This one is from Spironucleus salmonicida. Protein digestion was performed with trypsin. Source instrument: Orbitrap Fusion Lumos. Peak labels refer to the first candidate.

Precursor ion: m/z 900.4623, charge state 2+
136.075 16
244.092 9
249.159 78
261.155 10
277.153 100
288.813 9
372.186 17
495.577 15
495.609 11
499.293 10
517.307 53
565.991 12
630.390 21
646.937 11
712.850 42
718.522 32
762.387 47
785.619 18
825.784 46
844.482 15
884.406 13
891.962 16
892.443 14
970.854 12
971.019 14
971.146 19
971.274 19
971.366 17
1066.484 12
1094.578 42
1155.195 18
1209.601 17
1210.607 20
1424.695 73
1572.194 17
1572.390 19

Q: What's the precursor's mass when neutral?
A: 1798.910 Da, where the mass equals 2 times (m/z − 1.00728).

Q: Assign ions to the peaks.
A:
- y2 +NK, 261.16
- y4 +KQ, 517.31
- y5 +I, 630.39
- y7 +DV, 844.48
- y9 +SY, 1094.58
- y10 +D, 1209.60
- y12 +SQ, 1424.70
- y12(2+), 712.85
- y13(2+) +V, 762.39
- b2 +YL, 277.15
- y3-NH3, 372.19
- y4-H2O, 499.29
- a2, 249.16
- internal QD, 244.09
- immonium Y, 136.08
- y10 13C, 1210.61

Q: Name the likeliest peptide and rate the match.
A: YLVSQDSYDVIKQNK
Conf.: 99%

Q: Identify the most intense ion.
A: The signal at m/z 277.153 corresponds to b2, namely the first 2 residues (YL), charge 1+.

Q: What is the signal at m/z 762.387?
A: The ion observed at m/z 762.387 is y13(2+). It represents the last 13 residues (VSQDSYDVIKQNK), charge 2+.

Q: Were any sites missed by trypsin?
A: Yes, 1; the enzyme did not cut after K12.

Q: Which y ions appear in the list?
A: y2, y4, y5, y7, y9, y10, y12 and y13.